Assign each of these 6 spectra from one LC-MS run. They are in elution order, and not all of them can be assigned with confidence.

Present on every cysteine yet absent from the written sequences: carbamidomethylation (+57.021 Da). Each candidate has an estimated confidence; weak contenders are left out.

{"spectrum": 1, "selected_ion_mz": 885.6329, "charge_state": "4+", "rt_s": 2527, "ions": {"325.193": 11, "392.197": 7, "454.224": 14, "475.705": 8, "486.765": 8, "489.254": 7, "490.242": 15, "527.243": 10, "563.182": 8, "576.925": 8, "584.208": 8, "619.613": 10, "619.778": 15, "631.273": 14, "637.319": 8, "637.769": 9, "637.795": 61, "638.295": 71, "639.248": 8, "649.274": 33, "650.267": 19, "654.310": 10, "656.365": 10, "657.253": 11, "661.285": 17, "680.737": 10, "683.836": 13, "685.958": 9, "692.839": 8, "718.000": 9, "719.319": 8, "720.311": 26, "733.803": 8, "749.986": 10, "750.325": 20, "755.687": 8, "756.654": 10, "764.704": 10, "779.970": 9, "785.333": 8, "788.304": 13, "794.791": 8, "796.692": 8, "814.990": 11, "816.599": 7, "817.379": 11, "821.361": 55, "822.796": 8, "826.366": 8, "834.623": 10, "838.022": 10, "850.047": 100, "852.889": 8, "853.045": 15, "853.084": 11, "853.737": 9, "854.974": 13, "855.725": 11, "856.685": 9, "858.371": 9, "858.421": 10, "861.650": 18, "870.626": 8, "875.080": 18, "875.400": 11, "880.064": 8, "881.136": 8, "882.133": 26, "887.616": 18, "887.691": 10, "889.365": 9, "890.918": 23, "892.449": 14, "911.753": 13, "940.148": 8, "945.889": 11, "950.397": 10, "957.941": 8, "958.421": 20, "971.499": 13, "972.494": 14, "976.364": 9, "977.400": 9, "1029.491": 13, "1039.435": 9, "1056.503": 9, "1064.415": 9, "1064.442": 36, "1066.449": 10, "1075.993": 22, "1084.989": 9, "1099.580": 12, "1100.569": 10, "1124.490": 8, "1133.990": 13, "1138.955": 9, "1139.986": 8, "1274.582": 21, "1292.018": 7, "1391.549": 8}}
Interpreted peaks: 649.27 [y5]; 720.31 [y6]; 821.36 [y7]; 950.40 [y8]; 475.71 [y8^2]; 1064.44 [y9]; 1274.58 [y11]; 637.80 [y11^2]; 890.92 [y16^2]; 858.42 [b9]; 971.50 [b10]; 631.27 [y5-H2O]; 654.31 [b7-H2O]; 881.14 [precursor-H2O^4]; 638.30 [y11^2 M+1]
Peptide: APVSSTESVIQSNT(+79.97)PT(+79.97)PPPSQPLNETAEEESR (confidence 0.35); or APVSSTESVIQS(+79.97)NT(+79.97)PTPPPSQPLNETAEEESR (confidence 0.25); or APVSSTESVIQS(+79.97)NTPT(+79.97)PPPSQPLNETAEEESR (confidence 0.15); or something unlisted (confidence 0.25)
The peaks do not settle the modification site.

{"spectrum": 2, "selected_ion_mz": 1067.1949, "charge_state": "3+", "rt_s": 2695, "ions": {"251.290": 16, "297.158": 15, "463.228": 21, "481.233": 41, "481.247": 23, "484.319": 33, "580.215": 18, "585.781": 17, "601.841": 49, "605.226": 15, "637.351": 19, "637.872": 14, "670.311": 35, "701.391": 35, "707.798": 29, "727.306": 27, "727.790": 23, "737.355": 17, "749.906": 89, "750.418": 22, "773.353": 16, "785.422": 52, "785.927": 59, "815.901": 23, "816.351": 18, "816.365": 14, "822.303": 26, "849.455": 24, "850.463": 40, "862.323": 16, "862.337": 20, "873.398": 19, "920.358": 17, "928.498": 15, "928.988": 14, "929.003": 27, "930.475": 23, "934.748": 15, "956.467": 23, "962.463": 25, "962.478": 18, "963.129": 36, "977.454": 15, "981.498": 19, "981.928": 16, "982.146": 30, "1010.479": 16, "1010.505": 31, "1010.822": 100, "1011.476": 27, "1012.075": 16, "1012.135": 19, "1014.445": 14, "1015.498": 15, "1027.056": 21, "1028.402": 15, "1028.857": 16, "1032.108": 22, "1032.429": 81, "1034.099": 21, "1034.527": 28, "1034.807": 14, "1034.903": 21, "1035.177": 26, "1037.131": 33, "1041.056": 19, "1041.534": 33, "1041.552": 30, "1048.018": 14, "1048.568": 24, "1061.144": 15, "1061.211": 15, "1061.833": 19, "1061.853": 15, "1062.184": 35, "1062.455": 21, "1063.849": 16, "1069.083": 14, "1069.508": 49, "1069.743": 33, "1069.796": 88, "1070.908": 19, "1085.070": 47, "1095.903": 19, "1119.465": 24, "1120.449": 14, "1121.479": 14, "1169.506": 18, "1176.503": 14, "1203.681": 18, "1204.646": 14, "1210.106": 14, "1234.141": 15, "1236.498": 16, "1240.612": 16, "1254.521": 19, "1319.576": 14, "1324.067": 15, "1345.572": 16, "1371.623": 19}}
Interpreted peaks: 484.32 [y4]; 601.84 [y11^2]; 637.35 [y12^2]; 701.39 [y13^2]; 749.91 [y14^2]; 785.42 [y15^2]; 849.46 [y16^2]; 928.50 [y18^2]; 1041.06 [y20^2]; 1234.14 [y24^2]; 1010.48 [y30^3]; 862.34 [b9]; 1032.43 [b11]; 1119.47 [b12]; 297.16 [b4-H2O]; 481.25 [b6-H3PO4]; 1014.45 [b11-H2O]; 1034.53 [precursor-H3PO4^3]; 785.93 [y15^2 M+1]; 929.00 [y18^2 M+1]; 1041.55 [y20^2 M+1]
Peptide: VASGPS(+79.97)PGEGISPQSAQAPQAPGDNHVVPVLR (confidence 0.60); or VAS(+79.97)GPSPGEGISPQSAQAPQAPGDNHVVPVLR (confidence 0.20); or VASGPSPGEGIS(+79.97)PQSAQAPQAPGDNHVVPVLR (confidence 0.05)
The peaks do not settle the modification site.

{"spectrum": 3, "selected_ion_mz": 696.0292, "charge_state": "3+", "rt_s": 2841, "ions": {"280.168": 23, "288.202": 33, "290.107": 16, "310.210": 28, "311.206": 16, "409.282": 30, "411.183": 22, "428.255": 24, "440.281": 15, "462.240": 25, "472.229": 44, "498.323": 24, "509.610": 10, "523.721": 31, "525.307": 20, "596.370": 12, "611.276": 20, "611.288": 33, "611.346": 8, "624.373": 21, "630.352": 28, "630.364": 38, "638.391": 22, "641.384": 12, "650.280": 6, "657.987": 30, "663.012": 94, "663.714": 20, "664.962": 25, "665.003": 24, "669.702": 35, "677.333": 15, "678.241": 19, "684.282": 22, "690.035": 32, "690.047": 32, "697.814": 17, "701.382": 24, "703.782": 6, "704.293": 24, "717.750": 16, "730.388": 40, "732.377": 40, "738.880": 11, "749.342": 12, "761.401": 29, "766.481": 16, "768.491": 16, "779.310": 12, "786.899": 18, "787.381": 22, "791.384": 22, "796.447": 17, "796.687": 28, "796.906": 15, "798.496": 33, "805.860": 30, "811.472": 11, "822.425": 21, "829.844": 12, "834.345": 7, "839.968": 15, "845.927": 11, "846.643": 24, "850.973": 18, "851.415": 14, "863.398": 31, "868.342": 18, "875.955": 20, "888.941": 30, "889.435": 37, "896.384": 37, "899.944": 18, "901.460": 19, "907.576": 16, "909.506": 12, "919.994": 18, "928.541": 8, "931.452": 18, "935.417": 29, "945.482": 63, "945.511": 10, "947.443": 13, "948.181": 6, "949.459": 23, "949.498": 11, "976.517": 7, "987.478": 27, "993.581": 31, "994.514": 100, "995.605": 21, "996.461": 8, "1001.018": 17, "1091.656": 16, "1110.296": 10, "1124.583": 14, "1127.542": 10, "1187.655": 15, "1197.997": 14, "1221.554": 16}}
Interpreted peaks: 288.20 [y2]; 896.38 [y7]; 1221.55 [y10]; 611.28 [y10^2]; 888.94 [y15^2]; 945.48 [y16^2]; 663.01 [y17^3]; 310.21 [b3]; 624.37 [b6]; 1091.66 [b10]; 899.94 [b16^2]; 786.90 [y13-H2O^2]; 787.38 [y13-NH3^2]; 796.45 [y14-H3PO4^2]; 839.97 [y15-H3PO4^2]; 630.36 [b12-H3PO4^2]; 850.97 [b16-H3PO4^2]; 596.37 [a6]; 690.04 [precursor-H2O^3]; 889.44 [y15^2 M+1]
Peptide: VPLSVQLKPEVS(+79.97)PTQDIR (confidence 0.90); or VPLSVQLKPEVSPT(+79.97)QDIR (confidence 0.10)
The peaks do not settle the modification site.
Molecular formula: C89H153N24O31P
Theoretical neutral mass: 2085.0871 Da
Mass error: -10.2 ppm
Explained intensity: 26%

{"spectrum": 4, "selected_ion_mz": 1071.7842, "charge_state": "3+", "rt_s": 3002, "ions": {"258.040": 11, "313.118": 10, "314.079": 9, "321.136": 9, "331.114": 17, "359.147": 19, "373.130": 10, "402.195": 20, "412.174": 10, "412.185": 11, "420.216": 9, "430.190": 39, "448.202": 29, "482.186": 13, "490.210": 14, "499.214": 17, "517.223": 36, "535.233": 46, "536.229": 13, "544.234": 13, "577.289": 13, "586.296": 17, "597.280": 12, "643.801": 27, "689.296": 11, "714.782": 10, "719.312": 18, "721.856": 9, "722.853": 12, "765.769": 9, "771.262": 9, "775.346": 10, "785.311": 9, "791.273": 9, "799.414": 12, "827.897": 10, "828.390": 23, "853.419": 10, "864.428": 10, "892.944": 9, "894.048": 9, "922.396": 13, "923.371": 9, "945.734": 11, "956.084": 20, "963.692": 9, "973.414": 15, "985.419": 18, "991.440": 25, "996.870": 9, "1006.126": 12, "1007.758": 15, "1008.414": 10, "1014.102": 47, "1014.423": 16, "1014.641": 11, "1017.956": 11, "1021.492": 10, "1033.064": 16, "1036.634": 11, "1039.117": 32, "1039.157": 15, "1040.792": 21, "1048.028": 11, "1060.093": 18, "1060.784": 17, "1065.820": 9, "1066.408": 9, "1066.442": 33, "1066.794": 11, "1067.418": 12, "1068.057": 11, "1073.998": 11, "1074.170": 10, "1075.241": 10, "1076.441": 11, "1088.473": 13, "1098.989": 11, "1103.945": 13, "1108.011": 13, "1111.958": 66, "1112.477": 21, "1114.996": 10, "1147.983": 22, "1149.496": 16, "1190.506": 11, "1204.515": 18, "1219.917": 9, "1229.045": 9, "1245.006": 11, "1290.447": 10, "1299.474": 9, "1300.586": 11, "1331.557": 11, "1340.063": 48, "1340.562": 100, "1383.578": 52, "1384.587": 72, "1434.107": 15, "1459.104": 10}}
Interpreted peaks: 689.30 [y5]; 586.30 [y9^2]; 643.80 [y10^2]; 721.86 [y12^2]; 827.90 [y14^2]; 1111.96 [y19^2]; 1204.52 [y21^2]; 1340.06 [y24^2]; 1383.58 [y25^2]; 448.20 [b5]; 535.23 [b6]; 719.31 [b8]; 991.44 [b11]; 1088.47 [b12]; 577.29 [y9-H2O^2]; 1331.56 [y24-NH3^2]; 430.19 [b5-H2O]; 517.22 [b6-H2O]; 973.41 [b11-H2O]; 1039.12 [precursor-H3PO4^3]; 1340.56 [y24^2 M+1]
Peptide: SSSSVSPSSNAPGSCS(+79.97)PDGVDQQLLDDFHR (confidence 0.75); or SSSSVSPSSNAPGS(+79.97)CSPDGVDQQLLDDFHR (confidence 0.10)
The peaks do not settle the modification site.

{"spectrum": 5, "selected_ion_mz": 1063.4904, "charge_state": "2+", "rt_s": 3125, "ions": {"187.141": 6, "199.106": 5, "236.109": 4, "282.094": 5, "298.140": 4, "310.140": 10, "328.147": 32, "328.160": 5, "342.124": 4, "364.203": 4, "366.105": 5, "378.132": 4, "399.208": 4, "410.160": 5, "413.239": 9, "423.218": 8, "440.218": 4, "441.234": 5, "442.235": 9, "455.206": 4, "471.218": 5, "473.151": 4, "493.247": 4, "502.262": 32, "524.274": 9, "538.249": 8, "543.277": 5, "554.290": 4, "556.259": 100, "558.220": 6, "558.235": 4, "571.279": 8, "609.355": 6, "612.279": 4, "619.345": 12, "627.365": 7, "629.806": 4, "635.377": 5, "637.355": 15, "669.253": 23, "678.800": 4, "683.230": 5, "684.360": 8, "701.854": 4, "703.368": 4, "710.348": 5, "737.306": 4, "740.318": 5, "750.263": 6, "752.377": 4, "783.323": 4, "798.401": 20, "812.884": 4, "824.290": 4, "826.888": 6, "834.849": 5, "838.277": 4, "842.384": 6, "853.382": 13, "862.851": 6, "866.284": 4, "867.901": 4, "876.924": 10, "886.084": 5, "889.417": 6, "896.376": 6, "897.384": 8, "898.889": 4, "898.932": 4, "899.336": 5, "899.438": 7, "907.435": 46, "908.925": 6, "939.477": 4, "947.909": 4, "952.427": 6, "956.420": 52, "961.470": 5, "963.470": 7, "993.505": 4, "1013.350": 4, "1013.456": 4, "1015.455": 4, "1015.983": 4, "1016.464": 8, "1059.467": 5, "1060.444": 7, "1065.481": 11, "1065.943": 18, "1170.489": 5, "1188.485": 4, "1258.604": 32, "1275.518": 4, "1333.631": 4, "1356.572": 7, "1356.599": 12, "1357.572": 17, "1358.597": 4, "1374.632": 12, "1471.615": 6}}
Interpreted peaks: 502.26 [y4]; 669.25 [y5]; 896.38 [y7]; 1059.47 [y8]; 1188.49 [y9]; 1356.57 [y11]; 678.80 [y11^2]; 1471.62 [y12]; 956.42 [y16^2]; 441.23 [b4]; 571.28 [y5-H3PO4]; 684.36 [y6-H3PO4]; 798.40 [y7-H3PO4]; 961.47 [y8-H3PO4]; 1170.49 [y9-H2O]; 1258.60 [y11-H3PO4]; 629.81 [y11-H3PO4^2]; 834.85 [y14-NH3^2]; 898.89 [y15-H2O^2]; 907.44 [y16-H3PO4^2]; 947.91 [y16-NH3^2]; 423.22 [b4-H2O]; 524.27 [b5-H2O]; 637.36 [b6-H2O]; 752.38 [b7-H2O]; 187.14 [a2]; 413.24 [a4]; 298.14 [internal PAE]; 310.14 [internal PET-H2O]; 328.15 [internal PET]; 556.26 [internal PETLD]
Peptide: TLPETLDPAEYNIS(+79.97)PETR (confidence 0.99)
Molecular formula: C89H141N22O36P
Theoretical neutral mass: 2124.9616 Da
Mass error: +2.2 ppm
Explained intensity: 54%

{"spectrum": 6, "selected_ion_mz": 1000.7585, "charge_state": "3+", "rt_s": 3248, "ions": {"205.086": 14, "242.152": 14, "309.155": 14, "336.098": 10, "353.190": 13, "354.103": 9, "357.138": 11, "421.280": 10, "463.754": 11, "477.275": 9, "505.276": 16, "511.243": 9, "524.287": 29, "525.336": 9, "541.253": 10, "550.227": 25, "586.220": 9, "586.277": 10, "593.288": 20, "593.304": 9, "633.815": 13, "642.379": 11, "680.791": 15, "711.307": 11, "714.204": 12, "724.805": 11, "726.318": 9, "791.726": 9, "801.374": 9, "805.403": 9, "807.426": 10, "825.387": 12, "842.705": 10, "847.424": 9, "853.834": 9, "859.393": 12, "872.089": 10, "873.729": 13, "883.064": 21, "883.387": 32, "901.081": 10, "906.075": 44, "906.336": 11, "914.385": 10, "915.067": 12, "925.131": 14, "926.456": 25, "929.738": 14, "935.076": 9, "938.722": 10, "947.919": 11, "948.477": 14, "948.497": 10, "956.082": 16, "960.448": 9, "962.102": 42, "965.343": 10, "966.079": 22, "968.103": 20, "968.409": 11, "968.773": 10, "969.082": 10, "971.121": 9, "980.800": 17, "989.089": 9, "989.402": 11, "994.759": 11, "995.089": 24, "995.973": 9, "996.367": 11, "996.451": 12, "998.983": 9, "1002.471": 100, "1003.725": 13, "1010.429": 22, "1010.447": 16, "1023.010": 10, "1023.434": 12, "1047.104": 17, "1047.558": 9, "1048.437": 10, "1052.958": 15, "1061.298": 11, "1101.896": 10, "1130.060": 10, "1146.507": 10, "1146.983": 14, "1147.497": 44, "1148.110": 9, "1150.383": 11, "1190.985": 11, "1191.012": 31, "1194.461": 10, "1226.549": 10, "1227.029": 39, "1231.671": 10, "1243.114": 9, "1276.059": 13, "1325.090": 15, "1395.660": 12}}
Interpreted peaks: 593.29 [y5]; 807.43 [y7]; 805.40 [y15^2]; 1052.96 [y20^2]; 1146.98 [y22^2]; 938.72 [y27^3]; 354.10 [b3]; 550.23 [b5]; 1150.38 [b11]; 926.46 [y8-H2O]; 825.39 [y16-NH3^2]; 960.45 [y19-H3PO4^2]; 1226.55 [y25-H3PO4^2]; 336.10 [b3-H2O]; 1048.44 [b22-H3PO4^2]; 968.10 [precursor-H3PO4^3]; 994.76 [precursor-H2O^3]; 995.09 [precursor-NH3^3]
Peptide: VSS(+79.97)PVASGMSS(+79.97)PSGGSTVSFSHTLPDFSK (confidence 0.45); or VS(+79.97)SPVASGMSS(+79.97)PSGGSTVSFSHTLPDFSK (confidence 0.10); or VSS(+79.97)PVASGMSSPSGGSTVS(+79.97)FSHTLPDFSK (confidence 0.05); or VSS(+79.97)PVASGMSSPS(+79.97)GGSTVSFSHTLPDFSK (confidence 0.05); or something unlisted (confidence 0.35)
The peaks do not settle the modification site.

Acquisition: Material from Homo sapiens was analysed. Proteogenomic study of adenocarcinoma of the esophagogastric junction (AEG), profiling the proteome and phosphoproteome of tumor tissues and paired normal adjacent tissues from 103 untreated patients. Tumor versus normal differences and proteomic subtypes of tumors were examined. Protease used: trypsin. Measured on autoflex.